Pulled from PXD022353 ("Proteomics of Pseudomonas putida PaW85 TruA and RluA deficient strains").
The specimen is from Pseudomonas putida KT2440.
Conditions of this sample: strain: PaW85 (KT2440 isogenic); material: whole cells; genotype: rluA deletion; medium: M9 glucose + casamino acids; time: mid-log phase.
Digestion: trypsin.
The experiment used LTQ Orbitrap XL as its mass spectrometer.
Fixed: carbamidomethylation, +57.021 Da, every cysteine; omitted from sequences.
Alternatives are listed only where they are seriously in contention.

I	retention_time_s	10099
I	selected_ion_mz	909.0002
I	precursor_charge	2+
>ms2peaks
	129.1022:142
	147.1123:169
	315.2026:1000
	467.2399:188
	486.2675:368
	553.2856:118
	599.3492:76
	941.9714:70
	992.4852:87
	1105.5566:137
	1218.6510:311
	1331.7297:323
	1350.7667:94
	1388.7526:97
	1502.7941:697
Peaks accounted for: y_1-H2O at 129.1022, y_1 at 147.1123, y_3 at 315.2026, b_3 at 467.2399, y_5 at 486.2675, b_9(2+) at 553.2856, y_6 at 599.3492, b_8 at 992.4852, b_9 at 1105.5566, b_10 at 1218.6510, b_11 at 1331.7297, y_13 at 1350.7667, b_12 at 1388.7526, b_13 at 1502.7941
Proposed sequence: FYRPAEVELLIGNPAK [99%]
Mods: none; Formula: C85H133N21O23; Monoisotopic mass: 1815.9883 Da; Mass error: -1.4 ppm; From protein: GDP-mannose 4,6-dehydratase (gmd, Q88LX8); Protein's organism: Pseudomonas putida; Stretches of unproven order: F1-R3, P4-E8, P14-A15